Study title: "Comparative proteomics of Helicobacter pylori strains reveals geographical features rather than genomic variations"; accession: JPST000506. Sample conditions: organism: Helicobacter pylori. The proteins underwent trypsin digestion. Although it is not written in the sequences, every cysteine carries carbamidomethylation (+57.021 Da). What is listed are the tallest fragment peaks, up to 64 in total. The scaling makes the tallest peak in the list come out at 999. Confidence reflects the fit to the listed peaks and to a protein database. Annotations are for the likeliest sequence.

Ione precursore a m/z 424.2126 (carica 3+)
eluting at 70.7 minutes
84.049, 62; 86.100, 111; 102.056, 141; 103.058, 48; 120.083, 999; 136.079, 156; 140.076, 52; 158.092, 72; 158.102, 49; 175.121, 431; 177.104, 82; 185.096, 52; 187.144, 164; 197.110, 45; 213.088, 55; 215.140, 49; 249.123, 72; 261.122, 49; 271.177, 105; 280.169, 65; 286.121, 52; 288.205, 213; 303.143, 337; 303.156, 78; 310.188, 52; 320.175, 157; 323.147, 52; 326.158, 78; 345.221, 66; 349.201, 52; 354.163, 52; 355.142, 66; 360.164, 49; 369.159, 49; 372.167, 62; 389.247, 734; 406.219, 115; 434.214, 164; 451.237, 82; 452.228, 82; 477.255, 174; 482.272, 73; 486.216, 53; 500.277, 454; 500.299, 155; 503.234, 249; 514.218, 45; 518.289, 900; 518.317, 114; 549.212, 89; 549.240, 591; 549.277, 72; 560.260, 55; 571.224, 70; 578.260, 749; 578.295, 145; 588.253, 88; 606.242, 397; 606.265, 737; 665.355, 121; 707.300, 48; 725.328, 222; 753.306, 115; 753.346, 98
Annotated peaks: y1 +R at 175.12, y2 +L at 288.21, y3 +T at 389.25, y4 +E at 518.29, y5 +F at 665.36, b2 +YR at 320.18, b4 +GG at 434.21, b5 +N(deam) at 549.24, b6 +G at 606.27, b7 +F at 753.35, y1-NH3 at 158.09, y2-NH3 at 271.18, y4-H2O at 500.28, b2-NH3 at 303.14, b3-NH3 at 360.16, b6-H2O at 588.25, a3 at 349.20, a4 at 406.22, int(TL-CO) at 187.14, int(TL) at 215.14, immonium E at 102.06, immonium F at 120.08
Top candidate: YRGGN(deam)GFETLR
Chance of being right: 98%
Modifications: deamidation on N5
Chemical formula: C55H83N17O18
Bond coverage: 8 of 10
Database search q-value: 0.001
Observed mass: 1269.616 Da